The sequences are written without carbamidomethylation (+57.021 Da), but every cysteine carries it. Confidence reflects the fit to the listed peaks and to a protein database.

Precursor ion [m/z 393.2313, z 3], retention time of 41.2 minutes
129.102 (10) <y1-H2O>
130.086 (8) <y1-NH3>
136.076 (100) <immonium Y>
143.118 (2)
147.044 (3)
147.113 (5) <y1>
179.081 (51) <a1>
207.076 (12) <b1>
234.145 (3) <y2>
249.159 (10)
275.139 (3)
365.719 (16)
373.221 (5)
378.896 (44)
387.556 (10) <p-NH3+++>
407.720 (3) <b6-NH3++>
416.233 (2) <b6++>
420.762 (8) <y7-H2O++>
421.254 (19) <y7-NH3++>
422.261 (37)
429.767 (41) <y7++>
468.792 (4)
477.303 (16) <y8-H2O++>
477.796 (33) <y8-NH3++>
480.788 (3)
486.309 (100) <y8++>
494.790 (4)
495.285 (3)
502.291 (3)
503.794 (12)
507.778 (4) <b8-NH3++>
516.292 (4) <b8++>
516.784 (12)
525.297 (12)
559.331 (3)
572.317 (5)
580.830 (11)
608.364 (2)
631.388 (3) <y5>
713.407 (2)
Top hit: (+43.01)-YLARQRLSK
Confidence: 0.90
Modified residues: carbamylation on the N-terminus
Chemical formula: C51H88N18O14
Backbone bonds with an ion: 6 of 8
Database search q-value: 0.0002

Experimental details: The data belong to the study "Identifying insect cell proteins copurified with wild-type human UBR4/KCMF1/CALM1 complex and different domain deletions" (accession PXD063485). Source species: Trichoplusia ni. Recorded for this sample: strain: High Five cells; material: purified recombinant human UBR4/KCMF1/CALM1 complex with copurified insect proteins; extract: HisTrap affinity and size-exclusion purification. Digestion protease: trypsin. Fragment spectra were generated by HCD and measured on Orbitrap Exploris 480.